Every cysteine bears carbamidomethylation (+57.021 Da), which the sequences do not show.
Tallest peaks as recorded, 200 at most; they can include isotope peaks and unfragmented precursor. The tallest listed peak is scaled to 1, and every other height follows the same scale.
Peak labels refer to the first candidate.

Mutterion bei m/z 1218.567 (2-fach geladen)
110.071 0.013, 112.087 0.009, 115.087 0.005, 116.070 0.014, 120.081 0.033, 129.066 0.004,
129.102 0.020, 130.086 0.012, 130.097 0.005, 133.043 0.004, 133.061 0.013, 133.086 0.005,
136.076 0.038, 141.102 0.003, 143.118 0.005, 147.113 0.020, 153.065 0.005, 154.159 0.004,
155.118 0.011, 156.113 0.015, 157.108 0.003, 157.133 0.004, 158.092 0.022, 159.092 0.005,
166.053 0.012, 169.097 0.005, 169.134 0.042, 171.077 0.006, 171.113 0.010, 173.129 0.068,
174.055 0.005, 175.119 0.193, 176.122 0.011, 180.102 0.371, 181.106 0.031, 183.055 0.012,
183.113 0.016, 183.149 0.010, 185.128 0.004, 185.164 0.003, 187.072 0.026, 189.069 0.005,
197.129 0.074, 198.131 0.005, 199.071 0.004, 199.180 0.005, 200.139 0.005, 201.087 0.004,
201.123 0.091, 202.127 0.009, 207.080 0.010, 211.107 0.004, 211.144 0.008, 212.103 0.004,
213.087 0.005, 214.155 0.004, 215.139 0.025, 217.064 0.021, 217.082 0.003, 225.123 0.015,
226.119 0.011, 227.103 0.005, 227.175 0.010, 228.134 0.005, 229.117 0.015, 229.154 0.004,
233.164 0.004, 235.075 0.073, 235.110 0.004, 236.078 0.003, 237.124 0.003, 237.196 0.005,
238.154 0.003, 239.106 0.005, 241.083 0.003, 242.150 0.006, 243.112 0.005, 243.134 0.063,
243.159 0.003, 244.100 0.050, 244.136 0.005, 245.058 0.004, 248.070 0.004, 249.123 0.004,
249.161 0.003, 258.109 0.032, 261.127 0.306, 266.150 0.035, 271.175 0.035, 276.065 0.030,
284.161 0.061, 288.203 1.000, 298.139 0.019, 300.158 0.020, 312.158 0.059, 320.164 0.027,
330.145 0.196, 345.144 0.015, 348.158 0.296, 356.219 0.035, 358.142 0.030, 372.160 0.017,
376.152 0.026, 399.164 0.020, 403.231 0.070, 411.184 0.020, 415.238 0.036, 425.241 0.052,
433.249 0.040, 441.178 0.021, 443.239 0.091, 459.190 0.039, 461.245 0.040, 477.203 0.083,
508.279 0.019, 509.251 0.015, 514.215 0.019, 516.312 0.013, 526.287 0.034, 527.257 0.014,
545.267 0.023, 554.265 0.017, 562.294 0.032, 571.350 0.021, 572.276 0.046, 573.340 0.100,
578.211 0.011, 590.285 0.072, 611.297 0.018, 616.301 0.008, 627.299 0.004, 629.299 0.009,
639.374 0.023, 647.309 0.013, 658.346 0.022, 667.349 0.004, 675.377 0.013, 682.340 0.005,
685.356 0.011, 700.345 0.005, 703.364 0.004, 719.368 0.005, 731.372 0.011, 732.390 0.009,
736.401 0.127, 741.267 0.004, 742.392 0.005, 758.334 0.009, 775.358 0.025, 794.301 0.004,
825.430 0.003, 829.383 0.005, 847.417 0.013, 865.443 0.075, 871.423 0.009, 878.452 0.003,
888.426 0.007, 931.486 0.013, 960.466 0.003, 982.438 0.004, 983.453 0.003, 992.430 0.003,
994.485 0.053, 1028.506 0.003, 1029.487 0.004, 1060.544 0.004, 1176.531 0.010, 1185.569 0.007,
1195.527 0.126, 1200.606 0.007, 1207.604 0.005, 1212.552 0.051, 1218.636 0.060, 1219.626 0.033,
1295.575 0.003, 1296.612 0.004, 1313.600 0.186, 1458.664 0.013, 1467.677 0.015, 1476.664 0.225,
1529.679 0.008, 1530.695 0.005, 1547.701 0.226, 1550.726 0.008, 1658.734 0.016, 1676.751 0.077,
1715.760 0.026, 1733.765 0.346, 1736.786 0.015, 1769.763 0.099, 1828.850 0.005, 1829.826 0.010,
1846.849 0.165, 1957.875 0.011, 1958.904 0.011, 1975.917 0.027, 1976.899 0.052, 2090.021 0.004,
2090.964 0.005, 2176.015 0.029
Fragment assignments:
y1+ +R	175.119
y2+ +I	288.203
y3+ +D	403.231
y4+ +L	516.312
y5+ +G	573.340
y6+ +Y	736.401
y7+ +E	865.443
y8+ +E	994.485
y9+ +W[Dioxidation]	1212.552
y10+ +T	1313.600
y11+ +Y	1476.664
y12+ +A	1547.701
y13+ +E	1676.751
y14+ +G	1733.765
y15+ +L	1846.849
y18+ +SLE	2176.015
b2+ +LM[Oxidation]	261.127
b3+ +S	348.158
b4+ +L	461.245
b5+ +E	590.285
b6+ +L	703.364
b9+ +GEA	960.466
y1-H2O+	157.108
y1-NH3+	158.092
y2-NH3+	271.175
y6-NH3+	719.368
y9-NH3+	1195.527
y11-H2O+	1458.664
y12-H2O+	1529.679
y13-H2O+	1658.734
y14-H2O+	1715.760
y15-H2O+	1828.850
y15-NH3+	1829.826
y16-H2O+	1957.875
b2-CH4SO+	197.129
b3-CH4SO+	284.161
b3-H2O+	330.145
b5-CH4SO+	526.287
b5-H2O+	572.276
b6-CH4SO+	639.374
b6-H2O+	685.356
b8-CH4SO+	825.430
b8-H2O+	871.423
a3+	320.164
a4+	433.249
a5+	562.294
a6+	675.377
int. LG-CO	143.118
int. LG	171.113
int. SL-CO	173.129
int. SL-H2O	183.113
int. GE	187.072
int. EA	201.087
int. SL	201.123
int. M[Oxidation]S-CO	207.080
int. LE-CO	215.139
int. M[Oxidation]S-H2O	217.064
int. LE-H2O	225.123
int. LD	229.117
int. M[Oxidation]S	235.075
int. AY	235.110
int. LE	243.134
int. GEA	258.109
int. ELG	300.158
int. LEL	356.219
int. M[Oxidation]SLE	477.203
int. TW[Dioxidation]EE	578.211
imm(R-NH3)	112.087
imm(Y)	136.076
imm(W)	159.092
y1+ M+1	176.122
b2-CH4SO+ M+1	198.131
int. SL M+1	202.127
int. M[Oxidation]S M+1	236.078
int. LE M+1	244.136
y12-H2O+ M+1	1530.695
Likeliest peptide: LM[Oxidation]SLELGEAYTW[Dioxidation]EEYGLDIR, 0.90
Modified residues: oxidation on M2 and dioxidation on W12
Formula: C108H162N24O38S
Share of listed intensity explained: 71%
Source protein: UDP-glucose:glycoprotein glucosyltransferase (LOC118262403, A0A9R0CUB4)
Taxon: Spodoptera frugiperda

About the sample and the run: The study covers Spodoptera frugiperda and Trichoplusia ni. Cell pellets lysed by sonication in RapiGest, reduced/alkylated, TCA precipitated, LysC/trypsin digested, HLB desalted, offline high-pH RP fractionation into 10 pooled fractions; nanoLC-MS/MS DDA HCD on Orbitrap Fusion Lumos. Experimental condition: strain: Sf21; material: cells; extract: tryptic peptides, high pH reversed-phase prefractionated; method: MaxQuant Andromeda peak list, HCD FTMS. For digestion, trypsin was used. The software merged each recognised isotope cluster into one peak at charge 1.